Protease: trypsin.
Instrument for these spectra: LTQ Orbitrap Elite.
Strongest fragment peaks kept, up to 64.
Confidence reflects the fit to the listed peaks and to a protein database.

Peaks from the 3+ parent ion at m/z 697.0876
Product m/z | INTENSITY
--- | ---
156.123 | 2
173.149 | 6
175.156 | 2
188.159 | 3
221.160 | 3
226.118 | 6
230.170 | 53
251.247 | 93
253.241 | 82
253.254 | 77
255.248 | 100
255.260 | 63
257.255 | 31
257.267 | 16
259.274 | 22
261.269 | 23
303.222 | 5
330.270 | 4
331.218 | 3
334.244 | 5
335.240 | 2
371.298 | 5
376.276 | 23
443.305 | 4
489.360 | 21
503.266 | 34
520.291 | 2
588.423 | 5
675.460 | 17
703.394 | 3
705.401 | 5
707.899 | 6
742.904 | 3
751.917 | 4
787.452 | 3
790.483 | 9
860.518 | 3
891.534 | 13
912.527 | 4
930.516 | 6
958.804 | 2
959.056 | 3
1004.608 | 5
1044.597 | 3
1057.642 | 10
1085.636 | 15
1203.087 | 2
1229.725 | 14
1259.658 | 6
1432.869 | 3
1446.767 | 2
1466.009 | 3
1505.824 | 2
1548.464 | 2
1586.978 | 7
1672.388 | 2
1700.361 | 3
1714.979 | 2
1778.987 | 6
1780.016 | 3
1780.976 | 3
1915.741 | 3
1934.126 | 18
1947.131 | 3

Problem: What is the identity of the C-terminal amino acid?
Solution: K (lysine).

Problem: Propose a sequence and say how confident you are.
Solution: [TMT6plex]-TGDK[TMT6plex]PQITDSVIK[TMT6plex]
Certainty: very high, 99%

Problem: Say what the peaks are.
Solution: 230.170 cleaved tag, 303.222 a_1, 331.218 b_1, 376.276 y_1, 489.360 y_2, 503.266 b_3, 588.423 y_3, 675.460 y_4, 707.899 b_9++, 742.904 b_10-NH3++, 790.483 y_5, 860.518 b_4, 891.534 y_6, 1004.608 y_7, 1057.642 a_6, 1085.636 b_6, 1229.725 y_9, 1586.978 y_10

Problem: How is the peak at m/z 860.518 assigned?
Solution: m/z: 860.518 | Ion: b_4 | Description: the first 4 residues (TGDK), charge 1+

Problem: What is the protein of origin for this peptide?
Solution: VWFD domain-containing protein (MGAL_10B075027, A0A8B6DL53), residues 593 to 605.

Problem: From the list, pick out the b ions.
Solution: b1, b3, b4, b6 and b9.